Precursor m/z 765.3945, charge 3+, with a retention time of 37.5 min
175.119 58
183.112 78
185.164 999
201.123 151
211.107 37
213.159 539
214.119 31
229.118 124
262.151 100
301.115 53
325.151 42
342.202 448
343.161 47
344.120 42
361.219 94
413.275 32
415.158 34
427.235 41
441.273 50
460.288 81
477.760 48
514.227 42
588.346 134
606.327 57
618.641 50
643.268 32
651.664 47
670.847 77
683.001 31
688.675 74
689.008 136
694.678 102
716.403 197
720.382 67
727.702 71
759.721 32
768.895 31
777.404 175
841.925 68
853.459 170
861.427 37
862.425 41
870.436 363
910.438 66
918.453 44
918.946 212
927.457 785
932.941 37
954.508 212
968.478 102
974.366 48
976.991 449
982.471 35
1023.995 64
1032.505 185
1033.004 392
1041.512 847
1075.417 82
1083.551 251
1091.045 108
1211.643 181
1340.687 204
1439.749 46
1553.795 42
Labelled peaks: 175.119: y1 +R, 262.151: y2 +S, 361.219: y3 +V, 460.288: y4 +V, 588.346: y5 +Q, 716.403: y6 +Q, 853.459: y7 +H, 427.235: y7 2+, 954.508: y8 +T, 477.760: y8 2+, 1439.749: y12, 720.382: y12 2+, 1553.795: y13 +N, 777.404: y13 2+, 841.925: y14 2+ +E, 870.436: y15 2+ +G, 927.457: y16 2+ +N, 976.991: y17 2+ +V, 651.664: y17 3+, 1041.512: y18 2+ +E, 694.678: y18 3+, 1091.045: y19 2+ +V, 727.702: y19 3+, 213.159: b2 +LV, 342.202: b3 +E, 441.273: b4 +V, 768.895: y13-NH3 2+, 861.427: y15-H2O 2+, 918.453: y16-H2O 2+, 918.946: y16-NH3 2+, 968.478: y17-NH3 2+, 1032.505: y18-H2O 2+, 1033.004: y18-NH3 2+, 185.164: a2, 413.275: a4, 759.721: prec-NH3 3+, 201.123: internal VE-CO, 211.107: internal VE-H2O, 214.119: internal VN, 229.118: internal VE, 301.115: internal NGE, 325.151: internal EVN-H2O, 343.161: internal EVN, 415.158: internal NGEN
Top hit: LVEVNGENVEKETHQQVVSR - 0.99
Mods: none
Formula: C96H160N30O35
Theoretical neutral mass: 2293.1662 Da
Error: -2.0 ppm
Bonds covered: 16 of 19
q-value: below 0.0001
Protein match: Na(+)/H(+) exchange regulatory cofactor NHE-RF1 (NHERF1, O14745)
Residues: 59-78
Order taken from the database: V9-E12

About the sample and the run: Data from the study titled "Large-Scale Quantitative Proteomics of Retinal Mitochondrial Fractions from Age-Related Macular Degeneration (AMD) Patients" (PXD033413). Sample origin: Homo sapiens. Sample conditions: material: retinal pigment epithelium, organelle-enriched fraction; clinical group: no AMD (Minnesota Grading System stage 1). Protease: trypsin. Measurements were performed with Orbitrap Fusion Lumos as the instrument.